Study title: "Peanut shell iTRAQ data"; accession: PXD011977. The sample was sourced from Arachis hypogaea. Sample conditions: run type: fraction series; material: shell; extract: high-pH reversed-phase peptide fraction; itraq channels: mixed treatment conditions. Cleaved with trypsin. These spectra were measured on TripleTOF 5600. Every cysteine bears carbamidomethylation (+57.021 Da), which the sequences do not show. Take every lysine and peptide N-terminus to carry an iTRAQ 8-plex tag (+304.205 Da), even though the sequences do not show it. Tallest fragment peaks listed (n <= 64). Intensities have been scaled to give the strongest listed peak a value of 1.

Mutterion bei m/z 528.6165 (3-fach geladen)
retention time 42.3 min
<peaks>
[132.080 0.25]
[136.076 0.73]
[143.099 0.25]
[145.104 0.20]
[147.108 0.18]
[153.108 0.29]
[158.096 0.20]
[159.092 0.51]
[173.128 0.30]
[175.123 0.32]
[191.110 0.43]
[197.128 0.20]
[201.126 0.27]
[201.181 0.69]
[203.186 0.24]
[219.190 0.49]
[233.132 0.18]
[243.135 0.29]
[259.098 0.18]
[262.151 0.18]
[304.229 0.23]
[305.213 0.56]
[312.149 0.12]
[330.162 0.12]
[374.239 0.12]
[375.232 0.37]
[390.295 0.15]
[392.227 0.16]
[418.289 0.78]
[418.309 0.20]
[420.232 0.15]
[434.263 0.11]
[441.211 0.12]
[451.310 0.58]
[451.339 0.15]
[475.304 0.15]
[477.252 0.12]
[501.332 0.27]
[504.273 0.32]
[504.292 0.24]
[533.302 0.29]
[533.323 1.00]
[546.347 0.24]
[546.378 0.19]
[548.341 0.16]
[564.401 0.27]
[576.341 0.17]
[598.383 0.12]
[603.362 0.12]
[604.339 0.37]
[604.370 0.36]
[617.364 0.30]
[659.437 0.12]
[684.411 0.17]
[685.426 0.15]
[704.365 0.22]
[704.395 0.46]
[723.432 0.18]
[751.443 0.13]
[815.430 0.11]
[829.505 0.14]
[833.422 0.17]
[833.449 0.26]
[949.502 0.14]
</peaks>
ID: LN[Deamidated]AFESLELSR (prob. 99%)
PTMs: deamidation on N2
Mass error: -14.7 ppm
Explained intensity: 32%
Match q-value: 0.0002
Order not fixed by the main ion series: S10-R11
Peak labels: 533.323 b2, 418.289 b1, 305.213 tag ion, 704.395 y6, 375.232 y3, 604.370 b3, 504.273 y4, 617.364 y5, 833.449 y7, 158.096 y1-NH3, 262.151 y2, 723.432 a4, 390.295 a1, 949.502 b6-H2O, 751.443 b4, 815.430 y7-H2O